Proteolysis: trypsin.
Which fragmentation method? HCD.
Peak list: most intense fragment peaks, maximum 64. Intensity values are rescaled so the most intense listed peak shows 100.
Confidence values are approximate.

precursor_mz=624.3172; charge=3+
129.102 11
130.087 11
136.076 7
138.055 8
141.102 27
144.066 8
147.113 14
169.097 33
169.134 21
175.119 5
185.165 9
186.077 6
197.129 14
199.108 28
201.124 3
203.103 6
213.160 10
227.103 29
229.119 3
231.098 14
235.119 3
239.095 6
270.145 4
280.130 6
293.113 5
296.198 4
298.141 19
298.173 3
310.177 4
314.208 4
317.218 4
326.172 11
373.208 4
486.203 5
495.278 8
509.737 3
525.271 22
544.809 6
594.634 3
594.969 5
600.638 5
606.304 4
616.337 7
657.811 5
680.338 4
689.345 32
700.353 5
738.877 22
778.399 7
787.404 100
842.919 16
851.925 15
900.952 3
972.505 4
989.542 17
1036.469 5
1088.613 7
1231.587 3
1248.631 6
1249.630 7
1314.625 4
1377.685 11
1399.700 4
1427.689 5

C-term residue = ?
Lysine, symbol K.

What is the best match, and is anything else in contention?
APEPVEC[+57.0215]VGSRPSSTGLK
Match probability: 99%

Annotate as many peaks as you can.
* 147.11 = y1
* 317.22 = y3
* 989.54 = y10
* 495.28 = y10(2+)
* 1088.61 = y11
* 544.81 = y11(2+)
* 1248.63 = y12
* 1377.69 = y13
* 689.35 = y13(2+)
* 738.88 = y14(2+)
* 787.40 = y15(2+)
* 525.27 = y15(3+)
* 851.93 = y16(2+)
* 600.64 = y17(3+)
* 169.10 = b2
* 298.14 = b3
* 129.10 = y1-18
* 130.09 = y1-17
* 201.12 = y4-17(2+)
* 972.51 = y10-17
* 680.34 = y13-18(2+)
* 778.40 = y15-18(2+)
* 842.92 = y16-18(2+)
* 280.13 = b3-18
* 141.10 = a2
* 270.15 = a3
* 169.13 = internal PV-28
* 197.13 = internal PV
* 199.11 = internal PE-28
* 227.10 = internal PE
* 229.12 = internal VE
* 326.17 = internal EPV
* 486.20 = internal PVEC[+57.0215]
* 1249.63 = y12+i